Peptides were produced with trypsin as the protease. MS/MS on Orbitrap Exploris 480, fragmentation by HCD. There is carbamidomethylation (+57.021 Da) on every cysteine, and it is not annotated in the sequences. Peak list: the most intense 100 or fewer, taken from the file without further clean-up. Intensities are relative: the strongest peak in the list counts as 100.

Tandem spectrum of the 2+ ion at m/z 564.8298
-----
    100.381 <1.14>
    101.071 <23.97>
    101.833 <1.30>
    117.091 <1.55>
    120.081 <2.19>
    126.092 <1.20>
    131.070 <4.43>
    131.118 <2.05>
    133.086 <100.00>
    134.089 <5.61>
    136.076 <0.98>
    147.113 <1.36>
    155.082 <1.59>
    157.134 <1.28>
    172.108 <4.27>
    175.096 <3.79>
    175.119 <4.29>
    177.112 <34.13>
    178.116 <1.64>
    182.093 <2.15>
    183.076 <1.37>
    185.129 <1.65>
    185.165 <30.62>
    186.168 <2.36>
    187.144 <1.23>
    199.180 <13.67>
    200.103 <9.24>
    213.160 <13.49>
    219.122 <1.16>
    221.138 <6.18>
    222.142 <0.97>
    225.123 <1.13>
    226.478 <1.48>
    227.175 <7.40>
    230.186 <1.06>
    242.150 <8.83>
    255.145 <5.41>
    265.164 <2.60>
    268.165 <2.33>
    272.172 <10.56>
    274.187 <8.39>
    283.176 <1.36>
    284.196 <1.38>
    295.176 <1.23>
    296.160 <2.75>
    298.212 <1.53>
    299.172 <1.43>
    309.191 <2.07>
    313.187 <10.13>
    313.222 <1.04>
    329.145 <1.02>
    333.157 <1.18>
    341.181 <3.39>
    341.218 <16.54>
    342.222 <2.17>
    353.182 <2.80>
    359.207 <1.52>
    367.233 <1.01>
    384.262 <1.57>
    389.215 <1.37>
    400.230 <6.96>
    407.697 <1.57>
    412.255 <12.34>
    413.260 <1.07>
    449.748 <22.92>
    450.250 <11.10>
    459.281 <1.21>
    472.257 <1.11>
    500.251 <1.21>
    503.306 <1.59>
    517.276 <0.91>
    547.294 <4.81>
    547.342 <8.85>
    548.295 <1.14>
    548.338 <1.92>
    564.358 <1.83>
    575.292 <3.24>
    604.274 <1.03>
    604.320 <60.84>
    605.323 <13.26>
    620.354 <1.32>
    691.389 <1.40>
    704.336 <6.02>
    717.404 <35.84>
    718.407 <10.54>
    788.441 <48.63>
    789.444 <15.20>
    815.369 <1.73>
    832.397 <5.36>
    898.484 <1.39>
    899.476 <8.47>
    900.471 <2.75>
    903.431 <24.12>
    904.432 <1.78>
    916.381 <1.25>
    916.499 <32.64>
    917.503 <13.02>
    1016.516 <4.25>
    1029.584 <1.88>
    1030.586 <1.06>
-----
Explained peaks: 101.071 imm. Q, 120.081 imm. F, 157.134 int(AI-CO), 172.108 int(QA-CO), 175.119 y_1, 185.129 int(AI), 185.165 a_2, 186.168 a_2 M+1, 200.103 int(QA), 213.160 b_2, 242.150 int(LQ), 255.145 y_2-NH3, 272.172 y_2, 313.187 int(LQA), 313.222 a_3, 333.157 int(GFQ), 341.218 b_3, 342.222 b_3 M+1, 359.207 y_6++, 384.262 a_4, 389.215 int(AIGF), 400.230 y_3, 412.255 b_4, 413.260 b_4 M+1, 547.294 y_4, 548.295 y_4 M+1, 604.320 y_5, 605.323 y_5 M+1, 717.404 y_6, 718.407 y_6 M+1, 788.441 y_7, 789.444 y_7 M+1, 899.476 y_8-NH3, 900.471 y_8-NH3 M+1, 916.499 y_8, 917.503 y_8 M+1, 1029.584 y_9, 1030.586 y_9 M+1
Possible peptides:
#1 VLQAIGFQPR: 0.99
PTMs: none | Chemical formula: C52H85N15O13 | Share of listed intensity explained: 56% | Cleavages seen: 9 of 9 | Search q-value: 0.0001 | Protein match: Dihydrolipoyl dehydrogenase (lpdA, D6AWP2) | Residues: 265-274 | Observed mass: 1127.645 Da